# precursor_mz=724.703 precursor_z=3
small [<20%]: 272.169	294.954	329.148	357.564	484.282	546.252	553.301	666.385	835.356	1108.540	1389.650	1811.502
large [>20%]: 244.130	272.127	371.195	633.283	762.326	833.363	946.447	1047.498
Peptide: (cam)-DVVLSIVNDLTIAESNC(cam)PR, 0.70
Ion assignments: 244.130 [a2], 272.127 [b2], 329.148 [int VND], 371.195 [b3], 484.282 [b4], 546.252 [y4], 553.301 [b5-H2O], 633.283 [y5], 666.385 [b6-H2O], 762.326 [y6], 833.363 [y7], 946.447 [y8], 1047.498 [y9], 1389.650 [y12]

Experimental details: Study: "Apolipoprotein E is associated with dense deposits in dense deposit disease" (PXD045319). Source species: Homo sapiens. The sample: material: laser-microdissected glomeruli (FFPE kidney biopsy); clinical group: C3 glomerulonephritis. Peptides were produced with trypsin as the protease.